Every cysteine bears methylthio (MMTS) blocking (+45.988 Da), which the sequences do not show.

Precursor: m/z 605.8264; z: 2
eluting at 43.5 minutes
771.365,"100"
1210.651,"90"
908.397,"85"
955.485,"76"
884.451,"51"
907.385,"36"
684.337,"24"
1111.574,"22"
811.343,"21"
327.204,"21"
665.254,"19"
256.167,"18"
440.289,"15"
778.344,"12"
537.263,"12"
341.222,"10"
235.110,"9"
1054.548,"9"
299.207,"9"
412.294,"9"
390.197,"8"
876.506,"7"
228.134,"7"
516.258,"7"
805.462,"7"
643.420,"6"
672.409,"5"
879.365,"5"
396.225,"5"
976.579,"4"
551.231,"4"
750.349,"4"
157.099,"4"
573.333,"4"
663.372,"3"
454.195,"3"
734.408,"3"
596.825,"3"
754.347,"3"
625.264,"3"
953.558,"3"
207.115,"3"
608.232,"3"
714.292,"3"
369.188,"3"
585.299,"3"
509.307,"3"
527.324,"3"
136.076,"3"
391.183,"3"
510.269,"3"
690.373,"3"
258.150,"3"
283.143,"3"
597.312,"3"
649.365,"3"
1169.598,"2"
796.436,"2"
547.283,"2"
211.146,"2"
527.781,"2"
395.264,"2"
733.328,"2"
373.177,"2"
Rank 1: VGVAISFFNEK
Match confidence: 99%
Could also be: none close
PTMs: none; Chemical formula: C57H87N13O16; Monoisotopic mass: 1209.6394 Da; Mass error: -0.9 ppm; Matched intensity: 65%; Bond coverage: 8 of 10; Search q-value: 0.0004; Source protein: Probable eukaryotic initiation factor 4A (Tb10.61.2130, Q388E8); Protein's organism: Trypanosoma brucei; Observed mass: 1209.638 Da
What each peak is: 390.197 y3; 537.263 y4; 684.337 y5; 771.365 y6; 884.451 y7; 955.485 y8; 1054.548 y9; 527.781 y9++; 1111.574 y10; 157.099 b2; 256.167 b3; 327.204 b4; 440.289 b5; 527.324 b6; 258.150 y2-H2O; 373.177 y3-NH3; 754.347 y6-NH3; 547.283 y10-H2O++; 509.307 b6-H2O; 299.207 a4; 412.294 a5; 596.825 precursor-H2O++; 597.312 precursor-NH3++; 1210.651 precursor; 207.115 int. SF-CO; 228.134 int. GVA; 235.110 int. SF; 341.222 int. GVAI

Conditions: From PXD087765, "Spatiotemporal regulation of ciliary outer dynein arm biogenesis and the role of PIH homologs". The sample was taken from Trypanosoma brucei. YFP-IC1 captured on GFP-Trap beads (BioID2 baits on streptavidin beads); on-bead TCEP reduction, MMTS alkylation, overnight trypsin digestion, desalting; LC-MS/MS on TripleTOF 5600. Experimental condition: genotype: PIH1D1 RNAi knockdown. The enzyme used for digestion was trypsin. Acquired on TripleTOF 5600.